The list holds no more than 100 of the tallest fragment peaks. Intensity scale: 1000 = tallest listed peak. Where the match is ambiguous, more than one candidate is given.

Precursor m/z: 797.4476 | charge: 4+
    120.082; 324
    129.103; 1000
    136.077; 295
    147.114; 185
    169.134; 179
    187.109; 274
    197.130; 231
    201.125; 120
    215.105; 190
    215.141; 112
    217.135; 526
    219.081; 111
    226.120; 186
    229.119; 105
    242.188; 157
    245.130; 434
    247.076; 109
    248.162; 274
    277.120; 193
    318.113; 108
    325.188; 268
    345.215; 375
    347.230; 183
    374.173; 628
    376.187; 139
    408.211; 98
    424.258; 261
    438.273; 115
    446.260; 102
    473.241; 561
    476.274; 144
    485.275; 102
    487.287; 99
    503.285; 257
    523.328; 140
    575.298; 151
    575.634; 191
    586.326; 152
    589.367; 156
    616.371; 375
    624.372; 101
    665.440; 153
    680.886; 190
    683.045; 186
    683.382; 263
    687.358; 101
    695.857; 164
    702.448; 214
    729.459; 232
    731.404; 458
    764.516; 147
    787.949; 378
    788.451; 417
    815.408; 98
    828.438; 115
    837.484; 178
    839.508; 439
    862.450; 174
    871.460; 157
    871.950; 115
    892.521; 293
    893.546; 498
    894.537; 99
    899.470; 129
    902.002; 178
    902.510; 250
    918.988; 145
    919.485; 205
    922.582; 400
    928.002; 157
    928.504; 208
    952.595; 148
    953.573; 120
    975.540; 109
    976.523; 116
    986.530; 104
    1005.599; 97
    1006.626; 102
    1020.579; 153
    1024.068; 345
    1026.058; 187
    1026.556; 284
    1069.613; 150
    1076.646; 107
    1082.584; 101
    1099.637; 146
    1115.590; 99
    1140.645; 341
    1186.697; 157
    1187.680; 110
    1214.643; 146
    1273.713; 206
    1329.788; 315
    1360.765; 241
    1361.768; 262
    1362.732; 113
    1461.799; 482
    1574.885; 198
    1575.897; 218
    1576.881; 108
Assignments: 147.114: y1+, 248.162: y2+, 347.230: y3+, 476.274: y4+, 589.367: y5+, 702.448: y6+, 839.508: y7+, 952.595: y8+, 1099.637: y9+, 1186.697: y10+, 1273.713: y11+, 1360.765: y12+, 680.886: y12++, 1461.799: y13+, 731.404: y13++, 1574.885: y14+, 787.949: y14++, 837.484: y15++, 902.002: y16++, 975.540: y17++, 1024.068: y18++, 683.045: y18+++, 242.188: b2+, 665.440: b6+, 764.516: b7+, 922.582: b9+, 1069.613: b10+, 1140.645: b11+, 129.103: y1-H2O+, 325.188: PQV internal, 374.173: PFE internal, 376.187: FEV internal, 424.258: PQVV internal, 473.241: PFEV internal, 523.328: PQVVV internal, 586.326: PFEVI internal, 624.372: PQVVVT internal, 120.082: imm F, 683.382: y18+++ 13C, 788.451: y14++ 13C, 902.510: y16++ 13C, 1361.768: y12+ 13C, 1575.897: y14+ 13C
Candidate: LKPQVVVTGM(+15.99)APFEVITSSSFLHLLEVTK [99%]
Molecular formula: C147H240N34O42S | Intensity explained: 53% | Observed mass: 3185.761 Da | Residues the ladder does not order: L1-K2, P3-V6, T8-G9

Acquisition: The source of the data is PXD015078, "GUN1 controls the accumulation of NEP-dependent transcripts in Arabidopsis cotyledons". Sample source (organism): Arabidopsis thaliana. The sample: strain: Col-0; genotype: wild type; material: seedlings (cotyledons); treatment: lincomycin; time: 6 days after sowing; extract: soluble protein fraction. Protease for the digest: trypsin. Which instrument? Q Exactive.